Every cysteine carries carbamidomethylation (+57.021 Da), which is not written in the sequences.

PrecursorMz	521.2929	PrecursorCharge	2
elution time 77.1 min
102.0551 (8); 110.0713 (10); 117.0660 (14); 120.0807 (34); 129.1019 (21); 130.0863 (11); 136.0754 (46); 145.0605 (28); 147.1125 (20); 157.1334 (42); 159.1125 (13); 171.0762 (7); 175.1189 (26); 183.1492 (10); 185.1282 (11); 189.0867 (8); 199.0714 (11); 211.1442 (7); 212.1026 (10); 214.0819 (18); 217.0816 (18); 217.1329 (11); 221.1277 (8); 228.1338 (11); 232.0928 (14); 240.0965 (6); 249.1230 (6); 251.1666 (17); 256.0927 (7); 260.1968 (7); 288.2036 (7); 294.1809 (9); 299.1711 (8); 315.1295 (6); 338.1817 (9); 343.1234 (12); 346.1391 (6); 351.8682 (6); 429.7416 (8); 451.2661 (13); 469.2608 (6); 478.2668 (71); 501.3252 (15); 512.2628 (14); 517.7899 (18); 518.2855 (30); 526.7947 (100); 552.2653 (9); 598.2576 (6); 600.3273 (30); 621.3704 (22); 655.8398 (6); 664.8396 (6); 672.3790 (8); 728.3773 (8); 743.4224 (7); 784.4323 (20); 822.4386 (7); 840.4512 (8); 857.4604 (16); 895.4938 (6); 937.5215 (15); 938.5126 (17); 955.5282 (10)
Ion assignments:
ion	m/z
y1 +K	147.1125
y2 +L	260.1968
y5 +HQF	672.3790
y6 +A	743.4224
y7 +N	857.4604
b2 +AI	185.1282
b3 +N	299.1711
y1-H2O	129.1019
y1-NH3	130.0863
a2	157.1334
immonium H	110.0713
immonium F	120.0807
Best match: AINAHQFLK [70%]; else anything else [30%]
Precursor neutral mass: 1040.571 Da

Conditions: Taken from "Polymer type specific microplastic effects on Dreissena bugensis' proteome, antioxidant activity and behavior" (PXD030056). Species sampled: Dreissena rostriformis bugensis. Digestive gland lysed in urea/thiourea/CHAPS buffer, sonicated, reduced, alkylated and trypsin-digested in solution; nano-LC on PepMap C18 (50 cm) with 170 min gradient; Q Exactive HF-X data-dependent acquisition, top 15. Experimental condition: material: digestive gland. Enzyme: trypsin. Instrument for these spectra: Q Exactive HF-X.